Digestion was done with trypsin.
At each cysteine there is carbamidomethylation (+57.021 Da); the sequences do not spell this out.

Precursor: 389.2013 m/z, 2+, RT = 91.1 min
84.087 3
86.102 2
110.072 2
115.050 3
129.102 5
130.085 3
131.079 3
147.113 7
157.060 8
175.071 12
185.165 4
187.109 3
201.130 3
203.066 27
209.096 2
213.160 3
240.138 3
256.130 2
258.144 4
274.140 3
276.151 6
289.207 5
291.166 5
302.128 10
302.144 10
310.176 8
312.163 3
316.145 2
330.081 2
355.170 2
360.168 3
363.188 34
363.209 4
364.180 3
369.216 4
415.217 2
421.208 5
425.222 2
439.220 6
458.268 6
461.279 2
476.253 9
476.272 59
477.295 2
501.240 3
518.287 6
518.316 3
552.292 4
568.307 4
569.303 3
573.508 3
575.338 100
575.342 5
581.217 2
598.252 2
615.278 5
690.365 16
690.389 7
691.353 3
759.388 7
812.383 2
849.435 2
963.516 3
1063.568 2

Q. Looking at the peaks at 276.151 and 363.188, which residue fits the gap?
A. Gap of 87.037 observed, consistent with residue mass 87.032 for serine (S).

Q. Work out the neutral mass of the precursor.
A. 776.388 Da [(m/z − 1.00728) × 2].

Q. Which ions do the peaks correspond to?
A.
147.11: y1
276.15: y2
363.19: y3
476.27: y4
575.34: y5
690.37: y6
203.07: b2
415.22: b4
129.10: y1-H2O
130.09: y1-NH3
258.14: y2-H2O
175.07: a2
274.14: a3
185.17: VL-CO internal
213.16: VL internal

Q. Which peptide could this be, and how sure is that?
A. SDVLSEK [firm, 99%]

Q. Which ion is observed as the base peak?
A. At m/z 575.338: y5, corresponding to the last 5 residues (VLSEK), charge 1+.

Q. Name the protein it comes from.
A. Biopolymer transport protein ExbB (exbB, O25897, Helicobacter pylori), residues 133 to 139.